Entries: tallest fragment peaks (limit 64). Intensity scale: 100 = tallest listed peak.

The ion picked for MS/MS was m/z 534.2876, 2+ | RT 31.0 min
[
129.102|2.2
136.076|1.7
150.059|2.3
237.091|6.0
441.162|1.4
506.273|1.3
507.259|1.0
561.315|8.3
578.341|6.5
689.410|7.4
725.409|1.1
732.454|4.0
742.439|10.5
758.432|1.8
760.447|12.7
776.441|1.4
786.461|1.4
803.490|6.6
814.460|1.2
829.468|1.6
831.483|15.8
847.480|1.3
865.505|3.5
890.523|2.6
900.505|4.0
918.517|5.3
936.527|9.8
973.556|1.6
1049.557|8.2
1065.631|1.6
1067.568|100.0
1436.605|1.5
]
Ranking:
1) RYLQKAASM (very high, 99%)
Modified residues: none
Molecular formula: C46H78N14O13S
Calculated monoisotopic mass: 1066.5593 Da
Intensity explained: 80%
Cleavages seen: 5 of 8
Residues the ladder does not order: R1-Q4
Peak assignments: 136.08 imm. Y; 150.06 y1; 237.09 y2; 507.26 y5; 561.32 b4; 689.41 b5; 732.45 a6; 742.44 b6-H2O; 760.45 b6; 803.49 a7; 814.46 b7-NH3; 831.48 b7; 890.52 a8; 900.51 b8-H2O; 918.52 b8; 1067.57 prec

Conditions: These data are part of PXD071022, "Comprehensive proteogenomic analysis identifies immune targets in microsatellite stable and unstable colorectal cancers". Sample from Homo sapiens. Sample details: material: primary tumor tissue (large intestine); clinical group: colorectal adenocarcinoma; extract: HLA class I peptides (W6/32 immunoprecipitation). Note that the peptides were measured with no protease digestion. Instrument for these spectra: Orbitrap Ascend.